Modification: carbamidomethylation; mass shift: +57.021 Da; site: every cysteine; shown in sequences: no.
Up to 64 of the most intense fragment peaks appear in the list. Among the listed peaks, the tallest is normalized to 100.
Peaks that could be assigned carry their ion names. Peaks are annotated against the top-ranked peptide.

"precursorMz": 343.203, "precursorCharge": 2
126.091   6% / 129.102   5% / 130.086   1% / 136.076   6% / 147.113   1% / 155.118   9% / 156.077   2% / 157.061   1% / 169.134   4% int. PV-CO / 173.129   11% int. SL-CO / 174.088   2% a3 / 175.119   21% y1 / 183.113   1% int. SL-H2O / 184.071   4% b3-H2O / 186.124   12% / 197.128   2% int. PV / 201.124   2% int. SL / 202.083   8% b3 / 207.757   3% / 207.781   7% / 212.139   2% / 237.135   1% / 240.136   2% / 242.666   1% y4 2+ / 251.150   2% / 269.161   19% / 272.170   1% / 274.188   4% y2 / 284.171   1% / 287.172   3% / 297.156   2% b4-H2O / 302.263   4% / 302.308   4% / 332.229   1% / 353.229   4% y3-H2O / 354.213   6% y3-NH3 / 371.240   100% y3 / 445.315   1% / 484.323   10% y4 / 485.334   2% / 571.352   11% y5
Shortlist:
1. GGSLPVR, 99%
Elemental formula: C29H52N10O9
Calculated mass: 684.3919 Da
Backbone bonds with an ion: 5 of 6
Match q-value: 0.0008
From protein: Basement membrane-specific heparan sulfate proteoglycan core protein (HSPG2, P98160)
Taxon: Homo sapiens
Order not shown by the fragments: none

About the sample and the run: The sample comes from Homo sapiens. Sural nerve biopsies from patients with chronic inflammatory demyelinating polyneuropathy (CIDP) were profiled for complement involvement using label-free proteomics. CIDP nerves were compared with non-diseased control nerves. Sample details: material: sural nerve. Protease used: trypsin. MS2 spectra: HCD, acquired on Q Exactive HF.